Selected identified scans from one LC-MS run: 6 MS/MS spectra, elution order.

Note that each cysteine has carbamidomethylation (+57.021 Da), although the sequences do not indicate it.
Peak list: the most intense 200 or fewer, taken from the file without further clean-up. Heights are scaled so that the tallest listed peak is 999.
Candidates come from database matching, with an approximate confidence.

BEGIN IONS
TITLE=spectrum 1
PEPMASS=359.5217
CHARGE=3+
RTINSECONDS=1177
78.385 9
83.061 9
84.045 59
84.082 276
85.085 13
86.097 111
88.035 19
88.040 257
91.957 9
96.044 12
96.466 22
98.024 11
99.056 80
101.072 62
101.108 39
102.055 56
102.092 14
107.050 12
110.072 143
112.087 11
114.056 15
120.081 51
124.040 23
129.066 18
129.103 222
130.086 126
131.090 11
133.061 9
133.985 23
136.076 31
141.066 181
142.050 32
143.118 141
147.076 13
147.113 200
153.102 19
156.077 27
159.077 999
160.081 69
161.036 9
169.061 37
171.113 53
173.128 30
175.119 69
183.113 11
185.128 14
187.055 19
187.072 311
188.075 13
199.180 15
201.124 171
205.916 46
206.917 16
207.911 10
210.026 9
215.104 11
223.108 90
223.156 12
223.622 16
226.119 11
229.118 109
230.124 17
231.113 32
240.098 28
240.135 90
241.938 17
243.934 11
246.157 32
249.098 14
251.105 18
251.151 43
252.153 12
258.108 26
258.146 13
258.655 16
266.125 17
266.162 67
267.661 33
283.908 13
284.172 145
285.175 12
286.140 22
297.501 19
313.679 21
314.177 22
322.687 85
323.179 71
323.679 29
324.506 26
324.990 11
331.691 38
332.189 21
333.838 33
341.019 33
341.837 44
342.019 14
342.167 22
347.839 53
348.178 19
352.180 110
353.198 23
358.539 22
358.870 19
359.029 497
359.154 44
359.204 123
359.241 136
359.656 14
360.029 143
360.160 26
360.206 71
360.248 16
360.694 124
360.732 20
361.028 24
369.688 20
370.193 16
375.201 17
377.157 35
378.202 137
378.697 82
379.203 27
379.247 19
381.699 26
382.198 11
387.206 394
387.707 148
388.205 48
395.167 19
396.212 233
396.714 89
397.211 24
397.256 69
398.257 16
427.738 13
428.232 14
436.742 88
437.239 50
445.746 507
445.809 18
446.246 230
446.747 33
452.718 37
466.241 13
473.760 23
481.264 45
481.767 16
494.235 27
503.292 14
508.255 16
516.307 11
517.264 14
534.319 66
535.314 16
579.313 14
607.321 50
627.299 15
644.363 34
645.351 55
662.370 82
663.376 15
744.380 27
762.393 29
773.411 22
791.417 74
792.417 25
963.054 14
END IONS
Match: DAVEQHIHK (99%)
Labelled peaks:
- 84.045: imm E-H2O
- 84.082: imm K-NH3
- 85.085: imm K-NH3 iso1
- 86.097: imm L/I
- 88.040: a1
- 101.072: imm Q
- 101.108: imm K
- 102.055: imm E
- 110.072: imm H
- 129.103: y1-H2O
- 130.086: y1-NH3
- 131.090: y1-NH3 iso1
- 143.118: int AV-CO
- 147.113: y1
- 159.077: a2
- 160.081: a2 iso1
- 169.061: b2-H2O
- 171.113: int AV
- 187.072: b2
- 188.075: b2 iso1
- 201.124: int VE-CO
- 223.156: int HI-CO
- 229.118: int VE
- 230.124: int VE iso1
- 240.098: int EQ-H2O
- 251.151: int HI
- 252.153: int HI iso1
- 258.108: int EQ
- 258.146: a3
- 266.125: int QH
- 266.162: y2-H2O
- 267.661: y4++
- 284.172: y2
- 285.175: y2 iso1
- 286.140: b3
- 297.501: y7+++
- 323.179: y5-NH3++
- 323.679: y5-NH3++ iso1
- 331.691: y5++
- 377.157: int EQH-H2O
- 379.247: y3-H2O
- 387.206: y6-H2O++
- 387.707: y6-H2O++ iso1
- 388.205: y6-H2O++ iso2
- 395.167: int EQH
- 396.212: y6++
- 396.714: y6++ iso1
- 397.211: y6++ iso2
- 397.256: y3
- 398.257: y3 iso1
- 436.742: y7-H2O++
- 445.746: y7++
- 446.246: y7++ iso1
- 446.747: y7++ iso2
- 481.264: y8++
- 481.767: y8++ iso1
- 494.235: int VEQH
- 508.255: int EQHI
- 516.307: y4-H2O
- 534.319: y4
- 645.351: y5-NH3
- 662.370: y5
- 663.376: y5 iso1
- 773.411: y6-H2O
- 791.417: y6
- 792.417: y6 iso1

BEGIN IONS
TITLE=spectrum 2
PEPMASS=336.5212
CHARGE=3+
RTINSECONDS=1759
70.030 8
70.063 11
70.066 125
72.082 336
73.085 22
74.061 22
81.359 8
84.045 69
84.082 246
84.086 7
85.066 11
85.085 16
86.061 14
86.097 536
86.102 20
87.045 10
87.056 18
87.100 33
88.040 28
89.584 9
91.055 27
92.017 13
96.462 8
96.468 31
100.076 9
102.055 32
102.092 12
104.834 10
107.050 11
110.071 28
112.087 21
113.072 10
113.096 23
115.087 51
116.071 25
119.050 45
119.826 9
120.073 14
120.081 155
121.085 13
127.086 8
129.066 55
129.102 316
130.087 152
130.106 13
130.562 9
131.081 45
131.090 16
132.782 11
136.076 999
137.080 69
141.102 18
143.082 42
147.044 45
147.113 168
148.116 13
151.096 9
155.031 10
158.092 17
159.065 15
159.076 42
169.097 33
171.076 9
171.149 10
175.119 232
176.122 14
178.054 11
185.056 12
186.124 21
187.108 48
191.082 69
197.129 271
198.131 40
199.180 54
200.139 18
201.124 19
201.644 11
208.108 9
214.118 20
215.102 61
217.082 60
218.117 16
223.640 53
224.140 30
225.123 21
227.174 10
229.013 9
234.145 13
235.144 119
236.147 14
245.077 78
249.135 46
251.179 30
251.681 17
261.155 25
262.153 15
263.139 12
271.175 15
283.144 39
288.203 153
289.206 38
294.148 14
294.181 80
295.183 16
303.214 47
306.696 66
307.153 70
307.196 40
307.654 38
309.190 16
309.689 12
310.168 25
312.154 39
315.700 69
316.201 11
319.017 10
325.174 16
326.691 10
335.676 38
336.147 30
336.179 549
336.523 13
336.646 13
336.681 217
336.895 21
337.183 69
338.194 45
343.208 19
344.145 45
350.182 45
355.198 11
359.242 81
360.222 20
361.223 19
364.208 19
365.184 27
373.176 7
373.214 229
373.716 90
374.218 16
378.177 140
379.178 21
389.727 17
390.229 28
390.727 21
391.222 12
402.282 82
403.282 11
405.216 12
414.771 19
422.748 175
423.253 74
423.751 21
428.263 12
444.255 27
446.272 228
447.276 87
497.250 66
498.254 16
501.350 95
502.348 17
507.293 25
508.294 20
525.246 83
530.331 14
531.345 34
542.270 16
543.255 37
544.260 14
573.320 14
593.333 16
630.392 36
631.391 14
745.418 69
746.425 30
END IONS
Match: YVDEVVKR (99%)
Labelled peaks:
- 72.082: imm V
- 73.085: imm V iso1
- 84.045: imm E-H2O
- 84.082: imm K-NH3
- 85.085: imm K-NH3 iso1
- 88.040: imm D
- 102.055: imm E
- 112.087: imm R-NH3
- 136.076: imm Y
- 137.080: imm Y iso1
- 158.092: y1-NH3
- 175.119: y1
- 176.122: y1 iso1
- 201.644: y3++
- 235.144: a2
- 236.147: a2 iso1
- 251.179: y4++
- 251.681: y4++ iso1
- 263.139: b2
- 303.214: y2
- 306.696: y5-H2O++
- 307.196: y5-H2O++ iso1
- 315.700: y5++
- 316.201: y5++ iso1
- 336.523: prec+++
- 344.145: int VDE
- 364.208: y6-H2O++
- 373.214: y6++
- 373.716: y6++ iso1
- 374.218: y6++ iso2
- 402.282: y3
- 403.282: y3 iso1
- 422.748: y7++
- 423.253: y7++ iso1
- 423.751: y7++ iso2
- 501.350: y4
- 630.392: y5
- 631.391: y5 iso1
- 745.418: y6
- 746.425: y6 iso1

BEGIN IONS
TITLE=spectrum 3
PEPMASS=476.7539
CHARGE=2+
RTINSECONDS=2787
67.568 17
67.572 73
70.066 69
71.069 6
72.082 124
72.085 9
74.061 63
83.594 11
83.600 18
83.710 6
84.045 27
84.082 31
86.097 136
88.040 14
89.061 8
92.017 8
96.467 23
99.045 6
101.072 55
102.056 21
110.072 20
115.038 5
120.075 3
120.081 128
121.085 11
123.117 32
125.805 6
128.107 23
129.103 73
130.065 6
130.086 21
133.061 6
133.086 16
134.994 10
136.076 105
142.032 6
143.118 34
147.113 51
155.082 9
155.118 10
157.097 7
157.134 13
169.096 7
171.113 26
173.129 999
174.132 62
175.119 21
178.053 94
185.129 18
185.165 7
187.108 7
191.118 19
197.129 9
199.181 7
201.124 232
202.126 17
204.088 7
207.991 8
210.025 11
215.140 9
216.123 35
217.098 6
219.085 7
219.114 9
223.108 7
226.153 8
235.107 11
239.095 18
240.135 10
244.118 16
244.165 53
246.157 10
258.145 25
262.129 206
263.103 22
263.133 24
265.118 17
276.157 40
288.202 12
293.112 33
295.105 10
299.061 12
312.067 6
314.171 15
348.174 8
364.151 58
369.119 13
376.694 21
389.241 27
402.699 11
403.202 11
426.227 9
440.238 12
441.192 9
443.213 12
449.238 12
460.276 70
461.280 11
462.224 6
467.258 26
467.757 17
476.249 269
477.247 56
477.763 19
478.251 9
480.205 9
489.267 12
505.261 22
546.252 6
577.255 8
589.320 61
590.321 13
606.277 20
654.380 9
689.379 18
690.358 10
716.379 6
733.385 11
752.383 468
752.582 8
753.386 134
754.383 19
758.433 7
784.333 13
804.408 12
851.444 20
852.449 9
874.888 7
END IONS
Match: TVYEALEK (99%)
Labelled peaks:
- 72.082: imm V
- 74.061: a1
- 84.045: imm E-H2O
- 84.082: imm K-NH3
- 86.097: imm L/I
- 102.056: imm E
- 129.103: y1-H2O
- 130.086: y1-NH3
- 136.076: imm Y
- 147.113: y1
- 157.134: int AL-CO
- 173.129: a2
- 174.132: a2 iso1
- 185.129: int AL
- 201.124: b2
- 202.126: b2 iso1
- 258.145: y2-H2O
- 265.118: int YE-CO
- 276.157: y2
- 293.112: int YE
- 314.171: int EAL
- 364.151: int YEA
- 376.694: y6++
- 389.241: y3
- 426.227: y7++
- 443.213: int EALE
- 460.276: y4
- 461.280: y4 iso1
- 546.252: b5-H2O
- 589.320: y5
- 590.321: y5 iso1
- 752.383: y6
- 753.386: y6 iso1
- 754.383: y6 iso2
- 851.444: y7
- 852.449: y7 iso1

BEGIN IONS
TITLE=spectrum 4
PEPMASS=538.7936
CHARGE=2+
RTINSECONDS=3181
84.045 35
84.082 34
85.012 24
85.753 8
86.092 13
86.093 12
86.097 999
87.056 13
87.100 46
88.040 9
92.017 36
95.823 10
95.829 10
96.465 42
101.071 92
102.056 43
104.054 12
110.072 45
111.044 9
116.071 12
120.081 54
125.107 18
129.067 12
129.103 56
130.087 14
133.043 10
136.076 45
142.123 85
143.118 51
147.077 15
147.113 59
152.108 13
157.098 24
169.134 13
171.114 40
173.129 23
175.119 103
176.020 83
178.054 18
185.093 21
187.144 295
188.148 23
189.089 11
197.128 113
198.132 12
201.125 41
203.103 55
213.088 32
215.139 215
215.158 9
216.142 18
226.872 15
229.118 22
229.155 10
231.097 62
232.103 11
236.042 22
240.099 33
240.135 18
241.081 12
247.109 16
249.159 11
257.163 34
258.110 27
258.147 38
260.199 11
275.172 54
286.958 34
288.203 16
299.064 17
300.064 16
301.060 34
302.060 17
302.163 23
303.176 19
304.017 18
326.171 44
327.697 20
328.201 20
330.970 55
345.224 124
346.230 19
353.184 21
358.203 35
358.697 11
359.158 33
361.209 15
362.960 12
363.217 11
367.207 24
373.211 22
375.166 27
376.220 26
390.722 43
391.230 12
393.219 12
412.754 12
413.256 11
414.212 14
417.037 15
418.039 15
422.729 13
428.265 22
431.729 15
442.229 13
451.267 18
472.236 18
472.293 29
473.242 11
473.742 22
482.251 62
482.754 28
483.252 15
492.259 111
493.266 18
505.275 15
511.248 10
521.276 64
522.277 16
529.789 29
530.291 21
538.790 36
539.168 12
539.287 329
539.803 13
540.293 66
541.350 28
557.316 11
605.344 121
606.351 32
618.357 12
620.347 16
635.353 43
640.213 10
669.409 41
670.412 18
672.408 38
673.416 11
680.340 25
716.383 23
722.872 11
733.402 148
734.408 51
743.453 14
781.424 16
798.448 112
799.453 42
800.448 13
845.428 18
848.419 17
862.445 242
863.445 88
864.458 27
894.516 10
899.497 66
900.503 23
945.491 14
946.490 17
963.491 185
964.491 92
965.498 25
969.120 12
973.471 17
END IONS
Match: ITEQLM(ox)GLR (99%)
Labelled peaks:
- 84.045: imm E-H2O
- 86.097: imm L/I
- 87.100: imm L/I iso1
- 101.071: imm Q
- 102.056: imm E
- 104.054: imm M
- 143.118: int GL-CO
- 171.114: int GL
- 175.119: y1
- 187.144: a2
- 188.148: a2 iso1
- 197.128: b2-H2O
- 198.132: b2-H2O iso1
- 203.103: int TE-CO
- 213.088: int TE-H2O
- 215.139: b2
- 216.142: b2 iso1
- 231.097: int TE
- 232.103: int TE iso1
- 240.099: int EQ-H2O
- 258.110: int EQ
- 288.203: y2
- 303.176: y5++
- 326.171: b3-H2O
- 328.201: y3-NH3
- 345.224: y3
- 346.230: y3 iso1
- 359.158: int TEQ
- 367.207: y6++
- 428.265: y4-CH4SO
- 431.729: y7++
- 472.236: b4
- 473.242: b4 iso1
- 473.742: y8-NH3++
- 482.251: y8++
- 482.754: y8++ iso1
- 483.252: y8++ iso2
- 492.259: y4
- 493.266: y4 iso1
- 529.789: prec-H2O++
- 530.291: prec-H2O++ iso1
- 538.790: prec++
- 605.344: y5
- 606.351: y5 iso1
- 669.409: y6-CH4SO
- 670.412: y6-CH4SO iso1
- 716.383: y6-NH3
- 733.402: y6
- 734.408: y6 iso1
- 798.448: y7-CH4SO
- 799.453: y7-CH4SO iso1
- 845.428: y7-NH3
- 862.445: y7
- 863.445: y7 iso1
- 899.497: y8-CH4SO
- 900.503: y8-CH4SO iso1
- 945.491: y8-H2O
- 963.491: y8
- 964.491: y8 iso1
- 965.498: y8 iso2

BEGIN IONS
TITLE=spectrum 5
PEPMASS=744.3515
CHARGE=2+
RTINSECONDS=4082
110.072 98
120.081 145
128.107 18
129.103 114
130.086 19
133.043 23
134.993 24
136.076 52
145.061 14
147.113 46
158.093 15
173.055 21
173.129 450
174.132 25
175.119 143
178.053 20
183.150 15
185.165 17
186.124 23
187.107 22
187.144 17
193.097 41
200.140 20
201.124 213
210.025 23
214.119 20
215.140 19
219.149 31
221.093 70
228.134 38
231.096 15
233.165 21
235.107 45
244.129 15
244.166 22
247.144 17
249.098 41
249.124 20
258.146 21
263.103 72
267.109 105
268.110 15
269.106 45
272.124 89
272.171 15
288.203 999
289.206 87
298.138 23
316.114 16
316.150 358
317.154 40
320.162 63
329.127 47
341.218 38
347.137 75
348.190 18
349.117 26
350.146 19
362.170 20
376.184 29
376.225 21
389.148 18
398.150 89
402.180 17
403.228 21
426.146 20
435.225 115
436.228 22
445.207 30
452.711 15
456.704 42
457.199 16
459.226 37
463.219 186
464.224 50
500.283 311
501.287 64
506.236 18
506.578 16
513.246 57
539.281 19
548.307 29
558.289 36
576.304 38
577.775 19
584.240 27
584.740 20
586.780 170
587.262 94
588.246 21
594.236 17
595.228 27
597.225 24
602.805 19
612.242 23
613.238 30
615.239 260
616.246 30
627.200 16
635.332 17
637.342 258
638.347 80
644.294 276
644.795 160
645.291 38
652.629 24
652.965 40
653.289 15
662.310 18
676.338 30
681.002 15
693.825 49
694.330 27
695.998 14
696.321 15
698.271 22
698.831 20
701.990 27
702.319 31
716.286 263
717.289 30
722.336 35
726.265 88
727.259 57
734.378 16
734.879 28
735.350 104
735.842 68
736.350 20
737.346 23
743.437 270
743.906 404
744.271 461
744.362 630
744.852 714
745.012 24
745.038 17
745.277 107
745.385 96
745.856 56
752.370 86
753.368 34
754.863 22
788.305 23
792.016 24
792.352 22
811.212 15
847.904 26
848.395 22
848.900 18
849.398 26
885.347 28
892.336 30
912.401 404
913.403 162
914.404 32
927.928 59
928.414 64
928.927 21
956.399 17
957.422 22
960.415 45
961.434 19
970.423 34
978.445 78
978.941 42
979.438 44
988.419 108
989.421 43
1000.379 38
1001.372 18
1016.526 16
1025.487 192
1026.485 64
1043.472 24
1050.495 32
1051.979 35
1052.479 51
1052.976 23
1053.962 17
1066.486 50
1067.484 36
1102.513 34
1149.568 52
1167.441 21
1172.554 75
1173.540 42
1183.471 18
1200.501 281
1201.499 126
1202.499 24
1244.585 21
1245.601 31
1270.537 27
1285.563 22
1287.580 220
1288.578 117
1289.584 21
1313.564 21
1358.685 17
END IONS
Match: TVDFICDHPDIR (99%)
Labelled peaks:
- 110.072: imm H
- 120.081: imm F
- 133.043: imm C(cam)
- 158.093: y1-NH3
- 173.129: a2
- 174.132: a2 iso1
- 175.119: y1
- 201.124: b2
- 235.107: int DF-CO
- 263.103: int DF
- 288.203: y2
- 289.206: y2 iso1
- 298.138: b3-H2O
- 316.150: b3
- 317.154: b3 iso1
- 350.146: int DHP
- 362.170: int VDF
- 376.184: int DFI
- 389.148: int ICD
- 403.228: y3
- 435.225: a4
- 436.228: a4 iso1
- 445.207: b4-H2O
- 456.704: y7++
- 463.219: b4
- 464.224: b4 iso1
- 500.283: y4
- 501.287: y4 iso1
- 513.246: y8++
- 548.307: a5
- 558.289: b5-H2O
- 576.304: b5
- 577.775: y9-H2O++
- 586.780: y9++
- 637.342: y5
- 638.347: y5 iso1
- 644.294: y10++
- 644.795: y10++ iso1
- 645.291: y10++ iso2
- 693.825: y11++
- 694.330: y11++ iso1
- 735.350: prec-H2O++
- 735.842: prec-NH3++
- 736.350: prec-NH3++ iso1
- 752.370: y6
- 753.368: y6 iso1
- 912.401: y7
- 913.403: y7 iso1
- 914.404: y7 iso2
- 988.419: b8
- 989.421: b8 iso1
- 1025.487: y8
- 1026.485: y8 iso1
- 1172.554: y9
- 1200.501: b10
- 1201.499: b10 iso1
- 1202.499: b10 iso2
- 1287.580: y10
- 1288.578: y10 iso1
- 1289.584: y10 iso2

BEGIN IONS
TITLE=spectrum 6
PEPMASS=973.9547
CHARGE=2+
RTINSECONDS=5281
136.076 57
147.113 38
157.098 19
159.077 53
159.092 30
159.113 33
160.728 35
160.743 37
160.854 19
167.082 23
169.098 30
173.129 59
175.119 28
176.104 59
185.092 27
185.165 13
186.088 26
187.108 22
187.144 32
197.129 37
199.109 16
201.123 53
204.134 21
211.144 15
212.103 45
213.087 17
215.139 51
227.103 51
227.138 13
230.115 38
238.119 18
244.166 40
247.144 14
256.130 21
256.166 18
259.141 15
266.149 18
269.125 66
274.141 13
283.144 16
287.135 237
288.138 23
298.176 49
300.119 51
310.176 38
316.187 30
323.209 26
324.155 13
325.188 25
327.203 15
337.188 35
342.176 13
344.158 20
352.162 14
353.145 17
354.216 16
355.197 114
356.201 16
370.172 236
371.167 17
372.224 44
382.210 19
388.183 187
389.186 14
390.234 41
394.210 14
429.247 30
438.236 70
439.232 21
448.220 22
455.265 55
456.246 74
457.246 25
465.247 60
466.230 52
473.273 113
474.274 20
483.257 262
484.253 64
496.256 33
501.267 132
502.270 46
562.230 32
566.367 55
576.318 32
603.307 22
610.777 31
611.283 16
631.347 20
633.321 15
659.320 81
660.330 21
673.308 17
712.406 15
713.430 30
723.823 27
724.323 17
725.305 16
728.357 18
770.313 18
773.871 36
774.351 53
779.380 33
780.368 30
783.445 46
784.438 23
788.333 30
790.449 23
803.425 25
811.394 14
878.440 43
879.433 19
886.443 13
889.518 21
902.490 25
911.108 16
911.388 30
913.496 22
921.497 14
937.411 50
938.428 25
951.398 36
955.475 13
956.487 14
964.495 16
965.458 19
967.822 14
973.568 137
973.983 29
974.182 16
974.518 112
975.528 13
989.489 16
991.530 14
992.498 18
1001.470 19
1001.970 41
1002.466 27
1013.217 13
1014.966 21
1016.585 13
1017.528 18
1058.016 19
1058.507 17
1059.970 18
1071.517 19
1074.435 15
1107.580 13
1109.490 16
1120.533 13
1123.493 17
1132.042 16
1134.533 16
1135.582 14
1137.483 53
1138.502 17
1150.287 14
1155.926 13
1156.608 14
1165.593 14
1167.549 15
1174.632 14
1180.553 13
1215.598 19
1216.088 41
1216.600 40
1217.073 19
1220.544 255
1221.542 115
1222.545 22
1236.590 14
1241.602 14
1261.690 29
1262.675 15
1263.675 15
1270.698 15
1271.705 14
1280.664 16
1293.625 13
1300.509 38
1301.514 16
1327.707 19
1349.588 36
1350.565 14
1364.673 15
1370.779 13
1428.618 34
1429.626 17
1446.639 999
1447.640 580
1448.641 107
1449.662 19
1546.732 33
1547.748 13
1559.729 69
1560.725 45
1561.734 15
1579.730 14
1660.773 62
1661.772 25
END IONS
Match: TGQTLPEPWYDYWYK (99%)
Labelled peaks:
- 136.076: imm Y
- 147.113: y1
- 159.077: b2
- 159.092: imm W
- 186.088: int GQ
- 187.144: int TL-CO
- 197.129: int TL-H2O
- 199.109: int PE-CO
- 211.144: int LP
- 212.103: int QT-H2O
- 215.139: int TL
- 227.103: int PE
- 230.115: int QT
- 259.141: a3
- 269.125: b3-H2O
- 287.135: b3
- 288.138: b3 iso1
- 310.176: y2
- 324.155: int PEP
- 370.172: b4-H2O
- 388.183: b4
- 389.186: b4 iso1
- 473.273: a5
- 474.274: a5 iso1
- 483.257: b5-H2O
- 496.256: y3
- 501.267: b5
- 502.270: b5 iso1
- 562.230: int PWYD
- 610.777: y8++
- 611.283: y8++ iso1
- 659.320: y4
- 723.823: y10++
- 724.323: y10++ iso1
- 774.351: y5
- 780.368: y11++
- 937.411: y6
- 1123.493: y7
- 1220.544: y8
- 1221.542: y8 iso1
- 1222.545: y8 iso2
- 1349.588: y9
- 1428.618: y10-H2O
- 1429.626: y10-H2O iso1
- 1446.639: y10
- 1447.640: y10 iso1
- 1448.641: y10 iso2
- 1559.729: y11
- 1560.725: y11 iso1
- 1561.734: y11 iso2
- 1660.773: y12
- 1661.772: y12 iso1

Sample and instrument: Organisms in this study: Caenorhabditis briggsae and Pristionchus pacificus. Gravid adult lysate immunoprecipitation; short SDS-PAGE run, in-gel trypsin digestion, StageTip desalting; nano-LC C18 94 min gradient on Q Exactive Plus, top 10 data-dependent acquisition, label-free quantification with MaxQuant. Proteins were subjected to digestion with trypsin. Note that the data were acquired on Q Exactive Plus with HCD fragmentation.